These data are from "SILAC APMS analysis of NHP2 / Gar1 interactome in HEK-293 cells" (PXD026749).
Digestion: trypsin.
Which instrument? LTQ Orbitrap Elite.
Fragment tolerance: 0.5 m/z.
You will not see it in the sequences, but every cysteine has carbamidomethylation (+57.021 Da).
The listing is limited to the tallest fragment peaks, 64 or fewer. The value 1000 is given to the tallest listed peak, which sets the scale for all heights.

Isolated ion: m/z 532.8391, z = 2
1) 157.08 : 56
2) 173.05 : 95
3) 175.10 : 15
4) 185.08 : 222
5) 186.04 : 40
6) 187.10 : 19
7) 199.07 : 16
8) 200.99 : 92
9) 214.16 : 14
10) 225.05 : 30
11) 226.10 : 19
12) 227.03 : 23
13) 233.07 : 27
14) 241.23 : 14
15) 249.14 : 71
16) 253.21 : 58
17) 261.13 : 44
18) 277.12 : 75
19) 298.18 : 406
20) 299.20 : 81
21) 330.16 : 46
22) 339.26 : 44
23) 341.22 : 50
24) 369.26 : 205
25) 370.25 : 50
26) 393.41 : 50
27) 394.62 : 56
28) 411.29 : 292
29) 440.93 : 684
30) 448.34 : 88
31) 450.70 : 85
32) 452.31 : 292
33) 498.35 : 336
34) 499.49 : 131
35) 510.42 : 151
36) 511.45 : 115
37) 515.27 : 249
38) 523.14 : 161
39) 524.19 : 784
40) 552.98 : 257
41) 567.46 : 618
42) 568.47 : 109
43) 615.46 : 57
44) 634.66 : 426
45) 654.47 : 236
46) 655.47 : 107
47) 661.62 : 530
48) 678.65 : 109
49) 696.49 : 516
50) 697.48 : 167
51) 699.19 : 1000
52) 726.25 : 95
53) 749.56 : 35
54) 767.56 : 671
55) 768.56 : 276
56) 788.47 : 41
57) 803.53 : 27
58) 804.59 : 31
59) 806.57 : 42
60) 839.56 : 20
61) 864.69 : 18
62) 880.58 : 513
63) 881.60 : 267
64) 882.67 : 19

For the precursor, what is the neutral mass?
1063.664 Da, the result of (m/z minus 1.00728) times 2.

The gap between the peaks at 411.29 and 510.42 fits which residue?
Gap of 99.13 observed, consistent with residue mass 99.07 for valine (V).

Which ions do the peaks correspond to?
411.29 -> y_3; 510.42 -> y_4; 567.46 -> y_5; 696.49 -> y_6; 767.56 -> y_7; 880.58 -> y_8; 440.93 -> y_8²⁺; 369.26 -> b_4; 498.35 -> b_5; 654.47 -> b_7; 393.41 -> y_3-H2O; 157.08 -> a_2; 341.22 -> a_4; 185.08 -> y_1 or b_2; 298.18 -> y_2 or b_3; 524.19 -> p-H2O²⁺; 370.25 -> b_4 isotope; 499.49 -> b_5 isotope; 568.47 -> y_5 isotope; 655.47 -> b_7 isotope; 697.48 -> y_6 isotope; 768.56 -> y_7 isotope; 881.60 -> y_8 isotope

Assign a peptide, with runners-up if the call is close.
1) ALLAEGVILR[Label:13C(6)15N(4)] | 0.99

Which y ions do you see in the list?
y3, y4, y5, y6, y7 and y8.

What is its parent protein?
Small ribosomal subunit protein mS23 (MRPS23, Q9Y3D9), residues 124 to 133.

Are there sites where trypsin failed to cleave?
No missed sites.